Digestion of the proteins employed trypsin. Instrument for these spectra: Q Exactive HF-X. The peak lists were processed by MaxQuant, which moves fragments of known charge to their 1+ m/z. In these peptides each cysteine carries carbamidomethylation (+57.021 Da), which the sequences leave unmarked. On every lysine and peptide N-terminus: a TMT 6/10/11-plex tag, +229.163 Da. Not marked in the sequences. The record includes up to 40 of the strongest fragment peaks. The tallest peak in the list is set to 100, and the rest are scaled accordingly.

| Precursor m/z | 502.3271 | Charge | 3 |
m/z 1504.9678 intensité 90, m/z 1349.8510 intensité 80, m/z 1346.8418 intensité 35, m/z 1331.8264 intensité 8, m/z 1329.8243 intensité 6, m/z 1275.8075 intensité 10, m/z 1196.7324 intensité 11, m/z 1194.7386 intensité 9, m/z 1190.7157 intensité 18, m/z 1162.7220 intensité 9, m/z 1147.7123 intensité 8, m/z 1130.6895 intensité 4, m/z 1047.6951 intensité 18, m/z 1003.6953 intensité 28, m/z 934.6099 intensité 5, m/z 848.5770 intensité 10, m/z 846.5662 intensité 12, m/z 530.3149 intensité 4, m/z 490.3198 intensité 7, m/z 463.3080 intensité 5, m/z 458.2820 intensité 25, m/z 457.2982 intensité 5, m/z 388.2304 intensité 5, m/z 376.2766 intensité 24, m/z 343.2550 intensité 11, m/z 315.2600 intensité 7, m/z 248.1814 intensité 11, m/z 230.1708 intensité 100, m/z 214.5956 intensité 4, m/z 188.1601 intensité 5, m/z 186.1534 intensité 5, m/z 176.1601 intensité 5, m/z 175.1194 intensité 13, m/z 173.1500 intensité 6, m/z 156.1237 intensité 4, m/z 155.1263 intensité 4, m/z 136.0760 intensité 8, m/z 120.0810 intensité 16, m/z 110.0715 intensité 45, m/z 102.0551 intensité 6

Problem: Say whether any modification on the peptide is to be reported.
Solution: No modification to report.

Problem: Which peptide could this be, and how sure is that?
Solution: LDLSKNK
Conf.: 0.98

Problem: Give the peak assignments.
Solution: tag ion = 230.1708, a1 = 315.2600, b1 = 343.2550, y1 = 376.2766, b2 = 458.2820, y2 = 490.3198, y4 = 934.6099, y5 = 1047.6951, y6 = 1162.7220, precursor = 1504.9678

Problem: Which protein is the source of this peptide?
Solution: Leucine-rich repeat protein 1 (LRR1, Q96L50), residues 231 to 237; it is shared, with other genes numbering 1.

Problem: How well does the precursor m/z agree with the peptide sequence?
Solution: theoretical_mz=502.3270; error=+0.1 ppm.

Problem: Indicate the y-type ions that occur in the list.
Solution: y1, y2, y4, y5 and y6.